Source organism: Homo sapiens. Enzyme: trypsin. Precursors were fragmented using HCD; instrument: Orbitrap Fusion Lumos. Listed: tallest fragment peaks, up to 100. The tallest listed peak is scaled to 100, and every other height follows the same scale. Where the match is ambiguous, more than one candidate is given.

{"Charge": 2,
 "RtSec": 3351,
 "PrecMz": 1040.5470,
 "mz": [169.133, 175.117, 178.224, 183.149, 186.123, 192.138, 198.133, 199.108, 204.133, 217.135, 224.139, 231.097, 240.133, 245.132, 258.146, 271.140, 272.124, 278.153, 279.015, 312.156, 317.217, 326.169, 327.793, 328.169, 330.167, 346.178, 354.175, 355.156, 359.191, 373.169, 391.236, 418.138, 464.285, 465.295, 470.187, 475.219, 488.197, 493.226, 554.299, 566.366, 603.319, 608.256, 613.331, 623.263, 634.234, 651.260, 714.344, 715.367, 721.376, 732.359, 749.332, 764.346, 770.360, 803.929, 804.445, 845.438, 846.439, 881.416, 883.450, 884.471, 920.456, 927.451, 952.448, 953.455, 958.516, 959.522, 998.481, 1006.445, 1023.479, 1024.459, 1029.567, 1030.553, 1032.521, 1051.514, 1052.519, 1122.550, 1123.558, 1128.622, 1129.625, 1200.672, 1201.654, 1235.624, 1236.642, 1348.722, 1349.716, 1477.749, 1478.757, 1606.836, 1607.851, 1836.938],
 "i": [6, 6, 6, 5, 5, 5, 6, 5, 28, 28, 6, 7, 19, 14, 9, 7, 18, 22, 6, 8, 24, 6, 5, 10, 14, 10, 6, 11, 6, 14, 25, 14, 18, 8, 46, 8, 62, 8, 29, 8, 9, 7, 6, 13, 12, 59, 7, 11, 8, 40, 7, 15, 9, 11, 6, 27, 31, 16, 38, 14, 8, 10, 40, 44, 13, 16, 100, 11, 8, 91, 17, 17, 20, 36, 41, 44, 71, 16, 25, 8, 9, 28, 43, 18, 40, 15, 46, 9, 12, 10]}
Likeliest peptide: IMTEKELLAVAC(cam)EQFLGK
Estimated confidence: 99%
Intensity explained: 34% | Cleavages seen: 14 of 17 | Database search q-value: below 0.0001 | Protein's organism: Homo sapiens | Observed mass: 2079.079 Da | Order taken from the database: I1-M2, E13-Q14, G17-K18
Explained peaks:
204.13  y(2)
317.22  y(3)
464.29  y(4)
721.38  y(6)
881.42  y(7)
952.45  y(8)
1051.51  y(9)
1122.55  y(10)
1235.62  y(11)
1348.72  y(12)
1477.75  y(13)
245.13  b(2)
346.18  b(3)
475.22  b(4)
603.32  b(5)
732.36  b(6)
845.44  b(7)
958.52  b(8)
1029.57  b(9)
1128.62  b(10)
186.12  y(2)-H2O
328.17  b(3)-H2O
714.34  b(6)-H2O
217.14  a(2)
359.19  internal TEK
418.14  internal C(cam)EQ
953.46  y(8)+i
959.52  b(8)+i
1052.52  y(9)+i